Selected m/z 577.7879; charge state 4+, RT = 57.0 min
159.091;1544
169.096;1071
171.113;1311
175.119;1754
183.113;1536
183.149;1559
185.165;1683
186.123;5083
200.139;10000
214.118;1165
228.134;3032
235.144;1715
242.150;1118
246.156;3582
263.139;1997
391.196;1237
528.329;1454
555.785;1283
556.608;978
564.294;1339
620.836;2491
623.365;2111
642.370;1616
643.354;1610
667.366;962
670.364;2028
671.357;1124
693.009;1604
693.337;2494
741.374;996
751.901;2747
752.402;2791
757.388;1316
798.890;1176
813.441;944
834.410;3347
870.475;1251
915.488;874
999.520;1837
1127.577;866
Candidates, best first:
1) NVQDAIADAEQ(deam)RGEHALKDAR | moderate, 70%
Ions assigned: {"y1": 175.119, "a2": 186.123, "b2": 214.118, "y2": 246.156, "y15^3+": 556.608, "y13^2+": 741.374, "y14^2+": 798.890, "y15^2+": 834.410}

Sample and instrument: The sample was taken from Homo sapiens. Experimental condition: strain: HEK293; material: cell lysate; extract: GFP-Trap affinity pull-down. Protein digestion was performed with trypsin. The measurements used Q Exactive HF-X as the mass spectrometer and HCD for fragmentation.